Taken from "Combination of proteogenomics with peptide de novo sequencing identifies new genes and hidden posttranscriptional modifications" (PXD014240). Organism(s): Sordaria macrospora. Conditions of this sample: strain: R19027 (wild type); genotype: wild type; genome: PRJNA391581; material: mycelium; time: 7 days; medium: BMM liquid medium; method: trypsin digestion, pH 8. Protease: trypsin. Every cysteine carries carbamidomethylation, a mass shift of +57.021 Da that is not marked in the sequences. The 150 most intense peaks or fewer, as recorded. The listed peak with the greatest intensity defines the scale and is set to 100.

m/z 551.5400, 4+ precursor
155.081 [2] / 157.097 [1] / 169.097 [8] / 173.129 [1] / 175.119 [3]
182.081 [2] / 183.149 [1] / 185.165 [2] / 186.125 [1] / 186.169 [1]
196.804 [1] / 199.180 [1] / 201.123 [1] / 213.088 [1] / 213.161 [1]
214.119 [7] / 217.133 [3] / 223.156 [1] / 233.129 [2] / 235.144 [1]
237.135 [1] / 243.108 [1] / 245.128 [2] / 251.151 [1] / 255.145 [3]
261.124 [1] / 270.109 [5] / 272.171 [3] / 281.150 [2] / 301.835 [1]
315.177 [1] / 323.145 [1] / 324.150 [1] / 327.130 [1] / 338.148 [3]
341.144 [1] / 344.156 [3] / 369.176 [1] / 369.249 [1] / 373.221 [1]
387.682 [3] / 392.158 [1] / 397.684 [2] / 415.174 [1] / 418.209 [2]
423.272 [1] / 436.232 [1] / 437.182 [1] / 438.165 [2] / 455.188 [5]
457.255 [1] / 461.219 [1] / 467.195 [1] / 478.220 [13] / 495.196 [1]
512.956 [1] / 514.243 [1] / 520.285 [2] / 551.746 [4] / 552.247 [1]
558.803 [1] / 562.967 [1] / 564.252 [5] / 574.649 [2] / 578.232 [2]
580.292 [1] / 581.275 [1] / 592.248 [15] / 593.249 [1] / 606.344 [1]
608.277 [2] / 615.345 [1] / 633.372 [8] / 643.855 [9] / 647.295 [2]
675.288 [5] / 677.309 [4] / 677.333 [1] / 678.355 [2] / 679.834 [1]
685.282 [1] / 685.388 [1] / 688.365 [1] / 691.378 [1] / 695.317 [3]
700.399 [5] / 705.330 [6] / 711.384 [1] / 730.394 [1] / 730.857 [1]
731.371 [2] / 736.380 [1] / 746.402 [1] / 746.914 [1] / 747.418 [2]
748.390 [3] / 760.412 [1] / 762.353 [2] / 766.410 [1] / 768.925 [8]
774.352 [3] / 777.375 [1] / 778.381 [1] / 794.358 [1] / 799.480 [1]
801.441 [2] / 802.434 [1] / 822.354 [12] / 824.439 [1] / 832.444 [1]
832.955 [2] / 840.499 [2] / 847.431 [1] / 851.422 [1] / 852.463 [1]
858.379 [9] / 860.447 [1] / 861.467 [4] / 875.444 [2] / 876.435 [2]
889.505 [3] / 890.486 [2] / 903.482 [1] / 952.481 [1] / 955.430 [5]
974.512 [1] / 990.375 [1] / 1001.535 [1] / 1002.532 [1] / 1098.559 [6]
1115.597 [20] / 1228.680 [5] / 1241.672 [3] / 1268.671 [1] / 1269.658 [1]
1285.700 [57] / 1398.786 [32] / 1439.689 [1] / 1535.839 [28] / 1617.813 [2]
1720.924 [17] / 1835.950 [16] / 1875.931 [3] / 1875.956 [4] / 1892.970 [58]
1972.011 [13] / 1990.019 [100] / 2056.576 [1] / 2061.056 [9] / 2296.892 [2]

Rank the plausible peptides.
AAAPGDGQHLGLPNRDLFTPR
Match confidence: 0.99

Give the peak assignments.
175.119 → y1
272.171 → y2
373.221 → y3
520.285 → y4
633.372 → y5
748.390 → y6
1115.597 → y9
1228.680 → y10
1285.700 → y11
1398.786 → y12
1535.839 → y13
832.444 → y14++
1720.924 → y15
1835.950 → y16
1892.970 → y17
1990.019 → y18
2061.056 → y19
214.119 → b3
255.145 → y2-NH3
730.394 → y6-H2O
731.371 → y6-NH3
1098.559 → y9-NH3
1268.671 → y11-NH3
691.378 → y12-NH3++
1875.956 → y17-NH3
1972.011 → y18-H2O
777.375 → b16-NH3++
186.125 → a3
155.081 → internal-PG
169.097 → internal-AP
223.156 → internal-HL-CO
251.151 → internal-HL
270.109 → internal-PGD
323.145 → internal-GQH
327.130 → internal-PGDG
341.144 → internal-APGD
436.232 → internal-GQHL
455.188 → internal-PGDGQ
592.248 → internal-PGDGQH
324.150 → internal-GQH isotope
593.249 → internal-PGDGQH isotope